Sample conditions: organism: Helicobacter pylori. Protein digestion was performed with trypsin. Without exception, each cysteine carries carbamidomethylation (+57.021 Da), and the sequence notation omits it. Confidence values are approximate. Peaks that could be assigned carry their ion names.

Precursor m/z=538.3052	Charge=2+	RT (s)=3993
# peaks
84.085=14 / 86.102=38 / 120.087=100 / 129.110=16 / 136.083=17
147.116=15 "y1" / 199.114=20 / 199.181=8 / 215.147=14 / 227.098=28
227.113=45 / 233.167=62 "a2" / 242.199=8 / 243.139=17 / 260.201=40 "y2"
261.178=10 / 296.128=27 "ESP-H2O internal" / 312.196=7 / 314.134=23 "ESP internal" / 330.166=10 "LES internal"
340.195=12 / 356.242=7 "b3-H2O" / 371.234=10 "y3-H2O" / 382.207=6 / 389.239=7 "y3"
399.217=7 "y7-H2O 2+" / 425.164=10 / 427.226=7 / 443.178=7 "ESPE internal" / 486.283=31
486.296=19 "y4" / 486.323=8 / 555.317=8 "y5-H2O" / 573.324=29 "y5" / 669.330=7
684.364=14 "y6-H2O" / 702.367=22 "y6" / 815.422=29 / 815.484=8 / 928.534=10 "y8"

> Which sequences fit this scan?
FLLESPELK (0.99)

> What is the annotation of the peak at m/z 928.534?
The ion y8 gives the peak at m/z 928.534; it corresponds to the last 8 residues (LLESPELK), charge 1+.

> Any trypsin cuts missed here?
None were missed.

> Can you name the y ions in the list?
y1, y2, y3, y4, y5, y6 and y8.

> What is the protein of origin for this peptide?
Acriflavin resistance protein (B0X41_04870, A0AB36KC38, Helicobacter pylori), residues 680 to 688 (shared; other genes: 26).